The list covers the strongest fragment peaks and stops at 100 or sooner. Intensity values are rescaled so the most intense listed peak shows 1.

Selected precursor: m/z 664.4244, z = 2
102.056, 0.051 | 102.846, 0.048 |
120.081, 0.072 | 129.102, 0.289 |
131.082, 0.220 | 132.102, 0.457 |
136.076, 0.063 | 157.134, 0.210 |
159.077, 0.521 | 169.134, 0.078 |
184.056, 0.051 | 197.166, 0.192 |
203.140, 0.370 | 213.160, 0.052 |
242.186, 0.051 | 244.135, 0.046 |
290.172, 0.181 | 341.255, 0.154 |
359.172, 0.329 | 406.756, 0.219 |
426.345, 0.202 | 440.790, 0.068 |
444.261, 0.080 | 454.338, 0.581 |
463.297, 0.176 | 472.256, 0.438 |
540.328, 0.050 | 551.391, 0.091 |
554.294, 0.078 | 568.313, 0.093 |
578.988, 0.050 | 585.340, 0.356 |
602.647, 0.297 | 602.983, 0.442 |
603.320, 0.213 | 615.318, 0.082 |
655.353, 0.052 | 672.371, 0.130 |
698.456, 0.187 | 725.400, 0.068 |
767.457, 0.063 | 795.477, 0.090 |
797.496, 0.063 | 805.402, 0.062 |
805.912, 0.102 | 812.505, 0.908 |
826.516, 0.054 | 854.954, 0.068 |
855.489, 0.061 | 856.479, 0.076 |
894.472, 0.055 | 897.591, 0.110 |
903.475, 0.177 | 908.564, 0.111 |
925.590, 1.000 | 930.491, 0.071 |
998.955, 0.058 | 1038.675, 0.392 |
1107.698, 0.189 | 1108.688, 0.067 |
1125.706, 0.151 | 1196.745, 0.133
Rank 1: KIVLPFNLISAI
Probability: 99%
Calculated mass: 1326.8275 Da
Matched intensity: 69%
Cleavages seen: 10 of 11
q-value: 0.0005
Protein: Conserved hypothetical archaeal protein (MMP0736, Q6LZ93)
Residues: 59-70
Precursor neutral mass: 1326.834 Da
Annotated peaks: 120.081 is imm F, 131.082 is SA-CO internal, 132.102 is y(1)+, 159.077 is SA internal, 203.140 is y(2)+, 213.160 is IV internal, 242.186 is b(2)+, 290.172 is y(3)+, 341.255 is b(3)+, 359.172 is PFN internal, 406.756 is b(7)++, 426.345 is a(4)+, 454.338 is b(4)+, 463.297 is b(8)++, 472.256 is LPFN internal, 551.391 is b(5)+, 585.340 is PFNLI internal, 672.371 is PFNLIS internal, 698.456 is b(6)+, 795.477 is b(7)-NH3+, 812.505 is b(7)+, 897.591 is a(8)+, 908.564 is b(8)-NH3+, 925.590 is b(8)+, 1038.675 is b(9)+, 1107.698 is b(10)-H2O+, 1108.688 is b(10)-NH3+, 1125.706 is b(10)+, 1196.745 is b(11)+

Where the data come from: The study covers Nitratidesulfovibrio vulgaris str. Hildenborough and Methanococcus maripaludis S2. Experimental condition: treatment: monoculture; material: whole cells; medium: CCMA medium, anaerobic, 37 °C; time: stationary phase. The digestion used trypsin. Acquired on Orbitrap Exploris 480 with HCD.